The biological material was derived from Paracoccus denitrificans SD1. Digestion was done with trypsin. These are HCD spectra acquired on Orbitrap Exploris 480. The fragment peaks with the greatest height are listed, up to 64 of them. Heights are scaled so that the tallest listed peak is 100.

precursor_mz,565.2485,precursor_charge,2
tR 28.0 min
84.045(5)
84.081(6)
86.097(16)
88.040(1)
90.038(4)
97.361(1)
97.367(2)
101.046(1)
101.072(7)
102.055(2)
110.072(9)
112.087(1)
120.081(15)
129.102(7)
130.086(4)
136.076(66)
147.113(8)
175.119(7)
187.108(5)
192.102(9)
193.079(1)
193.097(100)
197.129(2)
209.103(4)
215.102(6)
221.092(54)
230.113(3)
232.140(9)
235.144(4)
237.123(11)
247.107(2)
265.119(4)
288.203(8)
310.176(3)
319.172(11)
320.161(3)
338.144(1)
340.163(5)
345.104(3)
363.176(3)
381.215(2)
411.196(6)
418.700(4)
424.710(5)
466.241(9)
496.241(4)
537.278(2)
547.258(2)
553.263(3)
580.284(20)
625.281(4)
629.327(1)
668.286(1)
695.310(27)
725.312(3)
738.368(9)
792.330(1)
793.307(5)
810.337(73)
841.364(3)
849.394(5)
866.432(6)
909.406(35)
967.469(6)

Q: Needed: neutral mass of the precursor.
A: In daltons, 1128.482, from (m/z − 1.00728) × 2.

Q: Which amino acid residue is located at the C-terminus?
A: Arginine, i.e. R.

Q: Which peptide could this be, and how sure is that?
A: GYVDDNFSGR [firm, 99%]

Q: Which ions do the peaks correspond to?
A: 88.040 imm D, 112.087 imm R-17, 120.081 imm F, 136.076 imm Y, 175.119 y1, 187.108 internal VD-28, 193.097 a2, 215.102 internal VD, 221.092 b2, 232.140 y2, 319.172 y3, 320.161 b3, 345.104 internal DDN, 466.241 y4, 580.284 y5, 695.310 y6, 792.330 y7-18, 810.337 y7, 909.406 y8

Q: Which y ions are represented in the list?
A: y1, y2, y3, y4, y5, y6, y7 and y8.